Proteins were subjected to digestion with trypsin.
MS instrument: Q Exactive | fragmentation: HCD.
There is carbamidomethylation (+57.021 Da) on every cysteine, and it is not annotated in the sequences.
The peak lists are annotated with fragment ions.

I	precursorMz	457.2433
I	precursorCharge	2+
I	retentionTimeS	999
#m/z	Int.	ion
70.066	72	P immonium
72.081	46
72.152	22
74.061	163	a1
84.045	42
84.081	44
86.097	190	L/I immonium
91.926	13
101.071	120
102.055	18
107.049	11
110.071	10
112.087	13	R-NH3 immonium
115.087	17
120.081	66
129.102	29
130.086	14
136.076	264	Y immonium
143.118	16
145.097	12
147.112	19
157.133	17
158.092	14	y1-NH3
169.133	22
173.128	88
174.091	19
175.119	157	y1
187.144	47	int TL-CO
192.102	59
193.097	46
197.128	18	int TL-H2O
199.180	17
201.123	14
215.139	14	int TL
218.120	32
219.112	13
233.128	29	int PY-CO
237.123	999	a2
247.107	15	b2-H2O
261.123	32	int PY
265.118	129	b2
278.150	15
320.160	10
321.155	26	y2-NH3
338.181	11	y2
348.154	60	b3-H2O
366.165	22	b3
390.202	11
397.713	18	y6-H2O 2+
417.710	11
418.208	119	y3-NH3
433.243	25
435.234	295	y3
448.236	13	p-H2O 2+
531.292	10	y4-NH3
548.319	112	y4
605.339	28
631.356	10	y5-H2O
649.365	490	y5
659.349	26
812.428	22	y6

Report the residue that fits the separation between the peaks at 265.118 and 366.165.
A gap of 101.047 fits threonine (T), residue mass 101.048.

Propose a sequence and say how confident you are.
TYTLPYR
Match probability: 99%
Next best: none in contention

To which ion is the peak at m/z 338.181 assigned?
Ion: y2. m/z: 338.181. Corresponds to the last 2 residues (YR), charge 1+.